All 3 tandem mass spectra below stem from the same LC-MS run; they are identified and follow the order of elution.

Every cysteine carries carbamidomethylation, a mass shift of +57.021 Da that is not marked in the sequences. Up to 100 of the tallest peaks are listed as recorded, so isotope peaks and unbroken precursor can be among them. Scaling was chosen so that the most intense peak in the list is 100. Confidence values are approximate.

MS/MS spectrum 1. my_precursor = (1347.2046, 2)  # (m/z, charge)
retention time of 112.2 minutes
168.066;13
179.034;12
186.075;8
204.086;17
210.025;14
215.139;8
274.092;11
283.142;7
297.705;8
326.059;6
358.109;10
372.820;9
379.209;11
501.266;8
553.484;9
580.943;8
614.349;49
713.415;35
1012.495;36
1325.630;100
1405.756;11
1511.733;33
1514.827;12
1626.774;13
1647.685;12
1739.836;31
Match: ITGDKVVLQLDSVPTDQFVCVGFR (highly likely)
Modified residues: only the fixed ones
Bond coverage: 9 of 23
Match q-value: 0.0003
Source protein: Complement C5 isoform X1 (c5, A0A1S3PRG9)
Protein's organism: Salmo salar
What each peak is: 379.209 (y3), 1012.495 (y8), 1325.630 (y11), 1511.733 (y13), 1626.774 (y14), 1739.836 (y15), 215.139 (b2), 614.349 (b6), 713.415 (b7)

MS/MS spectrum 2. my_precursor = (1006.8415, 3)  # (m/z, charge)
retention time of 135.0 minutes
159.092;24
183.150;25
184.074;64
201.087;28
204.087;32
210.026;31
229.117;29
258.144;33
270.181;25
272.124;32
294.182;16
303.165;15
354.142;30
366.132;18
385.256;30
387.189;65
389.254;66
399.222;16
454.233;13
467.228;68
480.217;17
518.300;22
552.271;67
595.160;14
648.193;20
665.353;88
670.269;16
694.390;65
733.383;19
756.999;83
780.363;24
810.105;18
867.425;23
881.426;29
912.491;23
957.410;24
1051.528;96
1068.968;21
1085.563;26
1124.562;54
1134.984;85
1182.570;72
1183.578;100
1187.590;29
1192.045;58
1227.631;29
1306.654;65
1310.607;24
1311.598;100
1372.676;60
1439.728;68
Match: FKLEQSYDLIDNLKEMGLTDLFEEK (almost certain)
Modified residues: none
Bond coverage: 12 of 24
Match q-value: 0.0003
Source protein: Heparin cofactor 2 (LOC106580206, A0A1S3NM66)
Protein's organism: Salmo salar
What each peak is: 552.271 (y4), 665.353 (y5), 780.363 (y6), 881.426 (y7), 1051.528 (y9), 1182.570 (y10), 1311.598 (y11), 1439.728 (y12), 389.254 (b3), 518.300 (b4), 733.383 (b6), 1124.562 (b9), 258.144 (y2-H2O), 387.189 (y3-H2O), 366.132 (SYD internal), 1183.578 (y10 13C)

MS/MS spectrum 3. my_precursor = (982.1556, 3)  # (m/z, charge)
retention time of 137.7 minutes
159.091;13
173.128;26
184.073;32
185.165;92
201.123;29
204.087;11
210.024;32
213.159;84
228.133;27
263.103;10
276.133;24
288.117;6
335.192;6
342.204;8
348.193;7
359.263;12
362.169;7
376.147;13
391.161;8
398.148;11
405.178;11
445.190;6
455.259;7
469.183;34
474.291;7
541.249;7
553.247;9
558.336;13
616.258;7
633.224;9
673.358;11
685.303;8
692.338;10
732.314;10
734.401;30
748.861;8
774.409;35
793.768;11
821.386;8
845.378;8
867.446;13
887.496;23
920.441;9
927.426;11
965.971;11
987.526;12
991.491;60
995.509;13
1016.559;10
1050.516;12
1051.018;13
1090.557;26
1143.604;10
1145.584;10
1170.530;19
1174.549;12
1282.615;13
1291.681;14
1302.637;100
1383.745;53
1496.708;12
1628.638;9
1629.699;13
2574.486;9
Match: VLLDFQELFDVEGHPDVPCPYDVLK (highly likely)
Modified residues: only the fixed ones
Bond coverage: 9 of 24
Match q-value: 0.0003
Source protein: Mannan-binding lectin serine protease 2 isoform X1 (masp2, A0A1S3MEE3)
Protein's organism: Salmo salar
What each peak is: 359.263 (y3), 474.291 (y4), 734.401 (y6), 991.491 (y8), 1090.557 (y9), 1302.637 (y11), 1496.708 (y13), 748.861 (y13 2+), 1050.516 (y18 2+), 213.159 (b2), 185.165 (a2), 342.204 (LLD internal), 362.169 (FDV internal), 376.147 (PYD internal), 391.161 (DFQ internal), 405.178 (FQE internal), 1051.018 (y18 2+ 13C)

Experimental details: The sample comes from Salmo salar. Atlantic salmon were fed a fishmeal control diet or diets with soybean meal and/or Candida utilis yeast to study distal intestine responses and plasma proteome changes. Plasma from four fish per diet (fishmeal, soybean meal, soybean meal plus 200 g/kg C. utilis, fishmeal plus 200 g/kg C. utilis) was sampled after 30 days of feeding and analysed by label-free proteomics. Sample conditions: material: blood plasma. Protease: trypsin. Instrument = Q Exactive.